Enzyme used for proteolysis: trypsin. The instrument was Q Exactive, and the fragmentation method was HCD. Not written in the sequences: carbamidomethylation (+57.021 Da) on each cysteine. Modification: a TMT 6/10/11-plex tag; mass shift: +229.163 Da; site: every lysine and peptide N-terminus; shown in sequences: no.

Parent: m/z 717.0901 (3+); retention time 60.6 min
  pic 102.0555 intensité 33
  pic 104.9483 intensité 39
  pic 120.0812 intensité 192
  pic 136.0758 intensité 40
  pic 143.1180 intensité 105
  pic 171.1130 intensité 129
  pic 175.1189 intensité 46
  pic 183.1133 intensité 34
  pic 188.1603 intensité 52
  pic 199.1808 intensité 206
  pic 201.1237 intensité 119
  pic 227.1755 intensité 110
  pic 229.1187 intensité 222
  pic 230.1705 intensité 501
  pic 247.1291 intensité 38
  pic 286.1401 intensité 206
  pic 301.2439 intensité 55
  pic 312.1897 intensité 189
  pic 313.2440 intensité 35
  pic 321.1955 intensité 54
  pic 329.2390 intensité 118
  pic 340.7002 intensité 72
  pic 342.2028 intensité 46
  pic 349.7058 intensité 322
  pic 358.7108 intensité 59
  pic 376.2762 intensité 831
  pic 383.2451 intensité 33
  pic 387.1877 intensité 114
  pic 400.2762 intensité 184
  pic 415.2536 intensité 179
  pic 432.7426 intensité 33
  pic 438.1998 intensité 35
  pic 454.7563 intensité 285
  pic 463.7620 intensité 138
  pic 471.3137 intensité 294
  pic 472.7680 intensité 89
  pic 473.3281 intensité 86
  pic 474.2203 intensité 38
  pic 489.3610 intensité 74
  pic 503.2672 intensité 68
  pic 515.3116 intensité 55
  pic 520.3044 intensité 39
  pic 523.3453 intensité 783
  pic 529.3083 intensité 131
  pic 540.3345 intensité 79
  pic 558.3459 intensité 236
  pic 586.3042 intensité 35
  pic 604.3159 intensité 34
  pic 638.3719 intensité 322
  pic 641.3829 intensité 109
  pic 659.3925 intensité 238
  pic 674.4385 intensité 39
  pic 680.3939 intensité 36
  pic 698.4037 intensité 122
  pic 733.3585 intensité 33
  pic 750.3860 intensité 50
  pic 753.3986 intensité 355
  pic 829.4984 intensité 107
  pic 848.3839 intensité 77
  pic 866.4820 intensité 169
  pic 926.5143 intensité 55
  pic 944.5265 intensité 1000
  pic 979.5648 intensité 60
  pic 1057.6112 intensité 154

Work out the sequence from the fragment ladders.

The 3+ precursor at m/z 717.0901 corresponds to a neutral mass of 2148.248 Da.

y series, C-terminal end first, starting from the mass of water plus a proton (19.018):
y1 376.2762: +357.2584 = K(+229.16)
y2 523.3453: +147.0691 = F
y3 638.3719: +115.0266 = D
y4 753.3986: +115.0267 = D
y5 866.4820: +113.0834 = L/I
y6 979.5648: +113.0828 = L/I
Subtract the last y ion from the whole peptide (MH+): 1169.69 = a gap that this step does not resolve

Reading the b ions from the N-terminus, with a proton (1.007) as the start:
b1 329.2390: +328.2317 = V with the terminal +229.16
b2 400.2762: +71.0372 = A
b3 471.3137: +71.0375 = A
b4 558.3459: +87.0322 = S
b5 659.3925: +101.0466 = T
b7 829.4984: +170.1059 = a gap, perhaps A + V, or G + L/I
b8 944.5265: +115.0281 = D
b9 1057.6112: +113.0847 = L/I

The complement of y 979.5648 lies 113.09 from b 1057.6112: L/I

That gives VAAST[170.1059]DLLLLDDFK; these steps do not settle the rest. L stands for leucine or isoleucine, which have the same mass.

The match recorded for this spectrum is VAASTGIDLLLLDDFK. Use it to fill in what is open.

- GI: calculated 170.106, observed 170.1059
The whole peptide comes to 2148.245 Da, against 2148.248 measured.

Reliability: 99%
Matched peaks: 120.0812 [F immonium], 143.1180 [internal GI-CO], 171.1130 [internal GI], 199.1808 [internal LL-CO], 201.1237 [internal ID-CO], 227.1755 [internal LL], 229.1187 [internal ID], 230.1705 [whole tag], 286.1401 [internal GID], 301.2439 [a(1)], 329.2390 [b(1)], 342.2028 [internal IDL], 376.2762 [y(1)], 387.1877 [internal TGID], 400.2762 [b(2)], 471.3137 [b(3)], 523.3453 [y(2)], 540.3345 [b(4)-H2O], 558.3459 [b(4)], 638.3719 [y(3)], 641.3829 [b(5)-H2O], 659.3925 [b(5)], 698.4037 [b(6)-H2O], 753.3986 [y(4)], 829.4984 [b(7)], 866.4820 [y(5)], 926.5143 [b(8)-H2O], 944.5265 [b(8)], 979.5648 [y(6)], 1057.6112 [b(9)]